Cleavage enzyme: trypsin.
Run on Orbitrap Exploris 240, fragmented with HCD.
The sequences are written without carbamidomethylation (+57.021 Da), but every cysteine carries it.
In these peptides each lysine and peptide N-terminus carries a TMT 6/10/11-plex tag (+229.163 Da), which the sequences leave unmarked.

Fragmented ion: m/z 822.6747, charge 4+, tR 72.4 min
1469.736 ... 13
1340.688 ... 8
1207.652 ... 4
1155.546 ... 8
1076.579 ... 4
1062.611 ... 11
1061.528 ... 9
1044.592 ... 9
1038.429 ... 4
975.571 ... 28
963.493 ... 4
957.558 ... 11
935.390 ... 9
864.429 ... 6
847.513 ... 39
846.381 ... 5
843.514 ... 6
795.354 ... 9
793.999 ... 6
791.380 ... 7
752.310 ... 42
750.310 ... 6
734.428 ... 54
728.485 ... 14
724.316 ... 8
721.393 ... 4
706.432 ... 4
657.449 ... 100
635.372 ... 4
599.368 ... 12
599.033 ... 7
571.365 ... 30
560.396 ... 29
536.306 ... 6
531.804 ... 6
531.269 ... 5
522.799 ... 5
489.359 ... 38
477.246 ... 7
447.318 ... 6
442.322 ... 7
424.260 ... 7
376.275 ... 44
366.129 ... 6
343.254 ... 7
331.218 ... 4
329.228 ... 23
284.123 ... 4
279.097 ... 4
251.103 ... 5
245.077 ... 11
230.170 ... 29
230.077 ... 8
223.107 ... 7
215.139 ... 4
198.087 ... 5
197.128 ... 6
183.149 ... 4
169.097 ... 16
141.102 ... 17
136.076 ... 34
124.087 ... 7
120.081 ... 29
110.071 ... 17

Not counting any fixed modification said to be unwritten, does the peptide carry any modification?
Yes, the peptide carries oxidation on M14.

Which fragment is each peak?
376.275 y1 +K, 489.359 y2 +L, 560.396 y3 +A, 657.449 y4 +P, 329.228 y4++, 728.485 y5 +A, 843.514 y6 +D, 957.558 y7 +N, 343.254 b1 +I, 442.322 b2 +V, 571.365 b3 +E, 734.428 b4 +Y, 847.513 b5 +L, 975.571 b6 +Q, 1062.611 b7 +S, 1340.688 b9 +YD, 1469.736 b10 +E, 1044.592 b7-H2O, 1207.652 b8-H2O, 706.432 a4, 141.102 int. AP-CO, 169.097 int. AP, 197.128 int. IT-H2O, 215.139 int. IT, 223.107 int. SY-CO, 230.077 int. ND, 245.077 int. DE, 251.103 int. SY, 279.097 int. YD, 284.123 int. DAP, 366.129 int. SYD, 136.076 immonium Y, 230.170 whole tag

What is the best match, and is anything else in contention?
{"IVEYLQSYDEITAM[Oxidation]TGDGVNDAPALK": "99%"}

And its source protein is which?
Sarcoplasmic/endoplasmic reticulum calcium ATPase 1 (Atp2a1, Q8R429), residues 687 to 712.

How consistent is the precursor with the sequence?
The mass error is +0.4 ppm, as the calculated m/z is 822.6744.

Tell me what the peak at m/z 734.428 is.
m/z: 734.428 | Ion: b4 | Description: the first 4 residues (IVEY), charge 1+

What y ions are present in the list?
y1, y2, y3, y4, y5, y6 and y7.